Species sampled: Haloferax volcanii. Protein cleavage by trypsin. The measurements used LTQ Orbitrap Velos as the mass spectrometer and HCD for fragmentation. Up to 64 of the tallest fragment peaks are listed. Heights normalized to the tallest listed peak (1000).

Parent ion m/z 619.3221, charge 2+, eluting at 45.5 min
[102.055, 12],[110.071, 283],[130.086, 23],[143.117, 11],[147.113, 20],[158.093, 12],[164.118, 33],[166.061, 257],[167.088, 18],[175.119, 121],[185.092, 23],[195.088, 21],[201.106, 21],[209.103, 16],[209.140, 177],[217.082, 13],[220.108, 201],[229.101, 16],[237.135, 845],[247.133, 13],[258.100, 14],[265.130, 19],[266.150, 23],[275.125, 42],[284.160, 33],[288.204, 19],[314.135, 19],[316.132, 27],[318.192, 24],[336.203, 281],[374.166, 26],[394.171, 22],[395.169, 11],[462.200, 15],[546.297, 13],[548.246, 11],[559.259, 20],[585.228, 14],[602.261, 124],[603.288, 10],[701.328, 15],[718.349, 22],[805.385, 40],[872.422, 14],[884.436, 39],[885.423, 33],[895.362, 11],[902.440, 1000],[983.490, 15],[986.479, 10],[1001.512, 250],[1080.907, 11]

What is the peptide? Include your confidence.
* VHVPSVPMSER (near certain, 99%)

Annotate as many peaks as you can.
- imm E, 102.055
- imm H, 110.071
- y1-NH3+, 158.093
- y1+, 175.119
- internal PS, 185.092
- internal PM-CO, 201.106
- a2+, 209.140
- internal SE, 217.082
- internal PM, 229.101
- b2+, 237.135
- internal VPS-H2O, 266.150
- internal VPS, 284.160
- internal PMS, 316.132
- b3-H2O+, 318.192
- b3+, 336.203
- y3-NH3+, 374.166
- y5-NH3+, 602.261
- y6-NH3+, 701.328
- y6+, 718.349
- y7+, 805.385
- y8-H2O+, 884.436
- y8+, 902.440
- y9-H2O+, 983.490
- y9+, 1001.512